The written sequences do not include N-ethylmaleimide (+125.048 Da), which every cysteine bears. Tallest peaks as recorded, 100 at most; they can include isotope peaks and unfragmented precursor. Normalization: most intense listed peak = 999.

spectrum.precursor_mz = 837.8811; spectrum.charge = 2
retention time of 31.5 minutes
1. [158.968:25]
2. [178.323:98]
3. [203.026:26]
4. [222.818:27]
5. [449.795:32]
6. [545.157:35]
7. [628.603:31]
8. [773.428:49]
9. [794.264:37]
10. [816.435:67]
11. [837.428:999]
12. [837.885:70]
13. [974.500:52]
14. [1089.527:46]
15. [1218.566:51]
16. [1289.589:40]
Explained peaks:
* 837.885 = p 2+
* 816.435 = y8
* 974.500 = y10
* 1218.566 = y12
* 1089.527 = y11
* 1289.589 = y13
Candidates, best first:
* SPSNAEDASPETSLGGR (0.90)
Formula: C66H107N21O30
Mass error: -1.0 ppm

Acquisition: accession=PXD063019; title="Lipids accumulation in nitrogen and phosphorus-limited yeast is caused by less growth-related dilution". The study covers Yarrowia lipolytica and Rhodotorula toruloides. Experimental condition: strain: IFO0880; material: cells; method: label-free data-dependent acquisition, Orbitrap Fusion Lumos. Digestion: trypsin. Which fragmentation method? HCD.